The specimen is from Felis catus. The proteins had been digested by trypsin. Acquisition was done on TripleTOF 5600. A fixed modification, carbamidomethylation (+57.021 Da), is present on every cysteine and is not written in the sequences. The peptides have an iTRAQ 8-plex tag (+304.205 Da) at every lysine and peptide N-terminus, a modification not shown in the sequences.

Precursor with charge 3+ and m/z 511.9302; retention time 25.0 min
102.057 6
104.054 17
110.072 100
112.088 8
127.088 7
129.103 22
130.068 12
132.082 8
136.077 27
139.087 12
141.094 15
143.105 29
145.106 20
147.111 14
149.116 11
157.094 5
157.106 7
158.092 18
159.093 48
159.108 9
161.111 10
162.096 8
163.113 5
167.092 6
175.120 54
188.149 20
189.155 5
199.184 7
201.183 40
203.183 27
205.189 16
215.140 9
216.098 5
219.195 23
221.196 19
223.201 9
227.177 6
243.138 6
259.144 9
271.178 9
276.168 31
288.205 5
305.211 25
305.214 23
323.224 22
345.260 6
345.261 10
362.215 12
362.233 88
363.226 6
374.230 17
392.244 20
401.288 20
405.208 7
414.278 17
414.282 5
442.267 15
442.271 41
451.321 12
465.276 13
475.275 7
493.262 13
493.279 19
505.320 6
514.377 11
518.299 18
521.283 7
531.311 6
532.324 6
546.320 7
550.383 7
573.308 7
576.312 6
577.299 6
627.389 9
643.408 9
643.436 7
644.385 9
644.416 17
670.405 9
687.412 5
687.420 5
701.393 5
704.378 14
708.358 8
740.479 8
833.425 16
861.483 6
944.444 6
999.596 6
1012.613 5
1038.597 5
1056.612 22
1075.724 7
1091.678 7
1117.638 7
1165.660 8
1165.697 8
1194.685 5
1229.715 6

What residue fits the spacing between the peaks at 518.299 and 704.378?
The step is 186.079; tryptophan (W) has residue mass 186.079 and matches it.

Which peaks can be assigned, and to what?
- 175.12: y1 +R
- 276.17: y2 +T
- 405.21: y3 +E
- 518.30: y4 +L
- 704.38: y5 +W
- 833.43: y6 +E
- 442.27: b1 +H
- 573.31: b2 +M
- 158.09: y1-NH3
- 259.14: y2-NH3
- 944.44: y7-NH3
- 414.28: a1
- 102.06: immonium E
- 104.05: immonium M
- 110.07: immonium H
- 112.09: immonium R-NH3
- 159.09: immonium W
- 305.21: whole tag

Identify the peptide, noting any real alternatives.
HMQEWLETR (confidence 0.99)

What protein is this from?
Acylphosphatase (A0ABI7YCE7), residues 80 to 88.

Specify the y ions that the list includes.
y1, y2, y3, y4, y5 and y6.

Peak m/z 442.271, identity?
Peak at m/z 442.271, assigned b1: the first residue (H), charge 1+.

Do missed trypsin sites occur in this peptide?
No.